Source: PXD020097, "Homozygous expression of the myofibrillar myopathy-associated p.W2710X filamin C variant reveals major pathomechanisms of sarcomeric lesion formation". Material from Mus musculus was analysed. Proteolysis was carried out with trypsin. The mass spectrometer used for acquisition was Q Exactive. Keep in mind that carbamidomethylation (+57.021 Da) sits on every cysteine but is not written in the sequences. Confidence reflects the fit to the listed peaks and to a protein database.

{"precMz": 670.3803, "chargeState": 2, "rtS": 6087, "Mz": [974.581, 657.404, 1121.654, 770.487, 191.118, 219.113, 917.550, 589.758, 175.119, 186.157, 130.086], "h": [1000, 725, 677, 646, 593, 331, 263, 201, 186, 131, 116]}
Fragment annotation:
| m/z | ion |
|---|---|
| 175.119 | y1 +R |
| 657.404 | y5 |
| 770.487 | y6 +L |
| 917.550 | y7 +F |
| 974.581 | y8 +G |
| 1121.654 | y9 +F |
| 219.113 | b2 +FA |
| 191.118 | a2 |
Peptide: FAFGFLQQLLR, very high
PTMs: none
Molecular formula: C66H98N16O14
Matched intensity: 91%
Backbone bonds with an ion: 6 of 10
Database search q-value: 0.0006
Species: Mus musculus
Residues whose order the peaks leave open: F1-A2, Q7-L10